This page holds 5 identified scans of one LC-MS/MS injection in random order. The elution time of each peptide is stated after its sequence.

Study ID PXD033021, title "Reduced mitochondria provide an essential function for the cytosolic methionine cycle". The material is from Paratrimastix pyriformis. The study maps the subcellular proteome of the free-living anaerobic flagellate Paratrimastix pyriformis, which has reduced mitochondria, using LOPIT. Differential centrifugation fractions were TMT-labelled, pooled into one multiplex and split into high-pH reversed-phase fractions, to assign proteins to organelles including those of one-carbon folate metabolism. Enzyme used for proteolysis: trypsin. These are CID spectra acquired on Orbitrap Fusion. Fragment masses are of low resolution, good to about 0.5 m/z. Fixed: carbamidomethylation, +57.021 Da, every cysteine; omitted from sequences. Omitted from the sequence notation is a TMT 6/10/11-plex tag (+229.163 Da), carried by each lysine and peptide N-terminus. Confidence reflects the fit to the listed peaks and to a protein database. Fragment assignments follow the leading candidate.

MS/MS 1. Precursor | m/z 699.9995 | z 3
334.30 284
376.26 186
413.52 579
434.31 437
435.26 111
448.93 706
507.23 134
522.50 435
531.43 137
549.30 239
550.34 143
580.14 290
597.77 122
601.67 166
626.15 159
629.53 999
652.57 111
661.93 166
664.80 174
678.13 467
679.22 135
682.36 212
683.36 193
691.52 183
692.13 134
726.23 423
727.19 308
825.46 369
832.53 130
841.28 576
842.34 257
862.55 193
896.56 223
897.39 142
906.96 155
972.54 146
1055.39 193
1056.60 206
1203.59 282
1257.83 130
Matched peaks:
434.31 → y(3)
549.30 → y(4)
678.13 → y(5)
841.28 → y(6)
1055.39 → y(8)
601.67 → y(9)²⁺
726.23 → b(5)
825.46 → b(6)
413.52 → b(6)²⁺
896.56 → b(7)
448.93 → b(7)²⁺
522.50 → b(8)²⁺
1257.83 → b(10)
629.53 → b(10)²⁺
580.14 → b(9)²⁺ or b(4)-NH3
435.26 → y(3) isotope
679.22 → y(5) isotope
842.34 → y(6) isotope
897.39 → b(7) isotope
Plausible peptides:
1. NGPVEVAFDVYEDFMH - very strong
RT (min): 176.1

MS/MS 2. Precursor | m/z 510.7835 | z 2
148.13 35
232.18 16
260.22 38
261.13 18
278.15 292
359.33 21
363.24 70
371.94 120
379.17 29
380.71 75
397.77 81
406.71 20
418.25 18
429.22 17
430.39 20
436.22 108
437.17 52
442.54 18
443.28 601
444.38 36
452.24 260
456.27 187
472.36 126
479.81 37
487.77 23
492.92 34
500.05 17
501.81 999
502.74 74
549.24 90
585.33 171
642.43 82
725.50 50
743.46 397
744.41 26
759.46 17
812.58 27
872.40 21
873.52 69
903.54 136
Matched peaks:
278.15 → y(2)
379.17 → y(3)
436.22 → y(4)
549.24 → y(5)
359.33 → b(1)
472.36 → b(2)
585.33 → b(3)
642.43 → b(4)
743.46 → b(5)
903.54 → b(6)
260.22 → y(2)-H2O
418.25 → y(4)-H2O
725.50 → b(5)-H2O
501.81 → parent-H2O²⁺
744.41 → b(5) isotope
Plausible peptides:
1. EILGTCV - very strong
RT (min): 109.0

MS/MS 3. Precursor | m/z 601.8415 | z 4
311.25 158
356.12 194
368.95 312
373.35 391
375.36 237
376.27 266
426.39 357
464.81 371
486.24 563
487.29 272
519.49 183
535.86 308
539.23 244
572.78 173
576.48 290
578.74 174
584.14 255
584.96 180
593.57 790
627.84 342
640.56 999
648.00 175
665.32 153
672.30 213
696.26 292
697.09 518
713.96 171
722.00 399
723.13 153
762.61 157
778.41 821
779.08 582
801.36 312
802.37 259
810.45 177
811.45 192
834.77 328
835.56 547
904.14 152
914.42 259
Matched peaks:
373.35 → y(3)
486.24 → y(4)
368.95 → y(6)²⁺
627.84 → y(10)²⁺
696.26 → y(11)²⁺
464.81 → y(11)³⁺
672.30 → b(4)
801.36 → b(5)
914.42 → b(6)
722.00 → b(10)²⁺
778.41 → b(11)²⁺
834.77 → b(12)²⁺
356.12 → y(3)-NH3
640.56 → b(9)²⁺ or b(14)³⁺
Plausible peptides:
1. IEAEELVHEYLIHLLPTR - very strong
RT (min): 153.5

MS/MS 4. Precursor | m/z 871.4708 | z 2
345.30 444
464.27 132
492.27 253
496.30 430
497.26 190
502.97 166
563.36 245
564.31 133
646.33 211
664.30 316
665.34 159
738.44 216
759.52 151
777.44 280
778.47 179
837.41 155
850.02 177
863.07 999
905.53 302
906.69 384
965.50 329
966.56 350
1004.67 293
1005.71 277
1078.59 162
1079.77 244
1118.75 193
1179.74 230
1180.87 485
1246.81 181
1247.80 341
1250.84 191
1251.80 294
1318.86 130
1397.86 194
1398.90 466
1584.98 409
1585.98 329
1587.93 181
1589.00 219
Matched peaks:
496.30 → y(4)
738.44 → y(6)
837.41 → y(7)
965.50 → y(8)
1078.59 → y(9)
1179.74 → y(10)
1250.84 → y(11)
1397.86 → y(12)
345.30 → b(1)
492.27 → b(2)
563.36 → b(3)
664.30 → b(4)
777.44 → b(5)
905.53 → b(6)
1004.67 → b(7)
1246.81 → b(9)
646.33 → b(4)-H2O
759.52 → b(5)-H2O
464.27 → a(2)
497.26 → y(4) isotope
665.34 → b(4) isotope
778.47 → b(5) isotope
Plausible peptides:
1. DFATIQVLEASYR - very strong
RT (min): 126.5

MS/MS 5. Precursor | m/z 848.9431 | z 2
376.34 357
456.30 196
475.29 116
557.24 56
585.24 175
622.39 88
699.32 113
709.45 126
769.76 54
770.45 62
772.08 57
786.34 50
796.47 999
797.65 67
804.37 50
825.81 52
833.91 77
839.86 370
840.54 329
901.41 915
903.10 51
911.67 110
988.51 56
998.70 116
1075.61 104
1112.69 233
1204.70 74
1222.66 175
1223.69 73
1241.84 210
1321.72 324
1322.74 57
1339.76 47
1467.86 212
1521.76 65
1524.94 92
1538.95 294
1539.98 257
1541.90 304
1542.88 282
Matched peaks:
376.34 → y(1)
475.29 → y(2)
622.39 → y(3)
709.45 → y(4)
796.47 → y(5)
911.67 → y(6)
998.70 → y(7)
1112.69 → y(8)
1241.84 → y(9)
456.30 → b(2)
585.24 → b(3)
699.32 → b(4)
786.34 → b(5)
901.41 → b(6)
988.51 → b(7)
1075.61 → b(8)
1222.66 → b(9)
1321.72 → b(10)
1204.70 → b(9)-H2O
839.86 → parent-H2O²⁺
797.65 → y(5) isotope
1322.74 → b(10) isotope
Plausible peptides:
1. PEENSDSSFVK - very strong
RT (min): 75.3